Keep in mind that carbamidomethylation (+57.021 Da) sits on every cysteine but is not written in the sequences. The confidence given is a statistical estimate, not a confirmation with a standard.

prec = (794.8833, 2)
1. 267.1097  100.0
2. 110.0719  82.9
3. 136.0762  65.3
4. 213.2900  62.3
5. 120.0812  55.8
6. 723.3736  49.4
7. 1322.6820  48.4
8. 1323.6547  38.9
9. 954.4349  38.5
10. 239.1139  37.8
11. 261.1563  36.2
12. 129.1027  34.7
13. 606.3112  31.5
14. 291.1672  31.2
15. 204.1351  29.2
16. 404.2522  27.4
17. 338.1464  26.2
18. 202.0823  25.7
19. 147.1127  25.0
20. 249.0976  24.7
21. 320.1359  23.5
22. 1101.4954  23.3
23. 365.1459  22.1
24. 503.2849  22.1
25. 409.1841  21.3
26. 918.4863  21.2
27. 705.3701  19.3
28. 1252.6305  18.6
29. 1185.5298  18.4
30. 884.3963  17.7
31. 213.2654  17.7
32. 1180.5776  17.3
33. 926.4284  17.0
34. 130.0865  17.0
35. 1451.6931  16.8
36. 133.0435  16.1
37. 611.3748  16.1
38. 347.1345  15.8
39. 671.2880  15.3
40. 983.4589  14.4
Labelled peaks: 147.11 = y1 +K, 204.14 = y2 +G, 291.17 = y3 +S, 404.25 = y4 +L, 606.31 = y6 +SD, 705.37 = y7 +V, 918.49 = y9 +NV, 1180.58 = y11 +FD, 1322.68 = y13 +AA, 1451.69 = y14 +E, 267.11 = b2 +HE, 338.15 = b3 +A, 409.18 = b4 +A, 671.29 = b6 +FD, 884.40 = b8 +NV, 983.46 = b9 +V, 1185.53 = b11 +SD, 129.10 = y1-H2O, 130.09 = y1-NH3, 249.10 = b2-H2O, 320.14 = b3-H2O, 239.11 = a2, 110.07 = immonium H, 120.08 = immonium F
Top hit: HEAAFDNVVSDLSGK [near certain]
Modified residues: none; Chemical formula: C68H105N19O25; Intensity explained: 61%; Bond coverage: 11 of 14; Protein match: Receptor expression-enhancing protein (zgc:101744, B0S784); Protein's organism: Danio rerio; Precursor neutral mass: 1587.752 Da; Stretches of unproven order: F5-D6, N7-V8, S10-D11

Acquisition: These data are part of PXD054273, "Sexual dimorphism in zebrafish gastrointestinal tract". The sample is from Danio rerio. The sample: material: gastrointestinal tract. Cleaved with trypsin. Tandem mass spectra were obtained on Q Exactive HF by means of HCD fragmentation.